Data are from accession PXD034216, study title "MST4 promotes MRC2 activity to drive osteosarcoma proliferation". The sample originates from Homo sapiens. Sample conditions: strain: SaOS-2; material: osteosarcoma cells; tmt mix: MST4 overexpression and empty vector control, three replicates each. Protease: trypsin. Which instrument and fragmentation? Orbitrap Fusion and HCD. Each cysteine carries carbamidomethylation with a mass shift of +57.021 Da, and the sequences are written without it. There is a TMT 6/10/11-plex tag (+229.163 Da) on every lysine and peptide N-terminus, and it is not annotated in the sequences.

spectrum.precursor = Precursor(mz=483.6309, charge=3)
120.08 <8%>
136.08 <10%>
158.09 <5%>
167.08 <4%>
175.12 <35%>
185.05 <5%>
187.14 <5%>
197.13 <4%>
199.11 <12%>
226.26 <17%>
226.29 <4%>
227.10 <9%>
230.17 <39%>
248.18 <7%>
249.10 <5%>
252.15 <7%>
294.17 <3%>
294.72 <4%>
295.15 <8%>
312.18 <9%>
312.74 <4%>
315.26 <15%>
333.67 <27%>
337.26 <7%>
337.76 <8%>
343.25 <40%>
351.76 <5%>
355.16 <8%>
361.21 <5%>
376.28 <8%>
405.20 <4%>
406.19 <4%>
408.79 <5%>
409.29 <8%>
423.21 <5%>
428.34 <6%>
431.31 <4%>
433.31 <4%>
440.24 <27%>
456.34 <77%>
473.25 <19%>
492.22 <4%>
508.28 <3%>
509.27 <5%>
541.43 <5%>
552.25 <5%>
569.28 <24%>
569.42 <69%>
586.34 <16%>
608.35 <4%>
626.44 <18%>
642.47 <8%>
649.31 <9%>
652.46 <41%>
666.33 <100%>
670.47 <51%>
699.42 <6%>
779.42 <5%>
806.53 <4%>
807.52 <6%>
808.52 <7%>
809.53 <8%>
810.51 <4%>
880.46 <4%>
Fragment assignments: 175.12 = y(1)+ +R, 312.18 = y(2)+ +H, 440.24 = y(3)+ +Q, 569.28 = y(4)+ +E, 666.33 = y(5)+ +P, 333.67 = y(5)++, 779.42 = y(6)+ +L, 880.46 = y(7)+ +T, 343.25 = b(1)+ +I, 456.34 = b(2)+ +L, 569.42 = b(3)+ +L, 670.47 = b(4)+ +T, 158.09 = y(1)-NH3+, 294.17 = y(2)-H2O+, 295.15 = y(2)-NH3+, 423.21 = y(3)-NH3+, 552.25 = y(4)-NH3+, 649.31 = y(5)-NH3+, 652.46 = b(4)-H2O+, 315.26 = a(1)+, 428.34 = a(2)+, 541.43 = a(3)+, 642.47 = a(4)+, 199.11 = int PE-CO, 227.10 = int PE, 355.16 = int PEQ, 492.22 = int PEQH, 230.17 = intact tag
Proposed sequence: ILLTLPEQHR [99%]
Elemental formula: C63[13C]4H114N17[15N]O17 | Intensity explained: 72% | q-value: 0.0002 | Order not fixed by the main ion series: none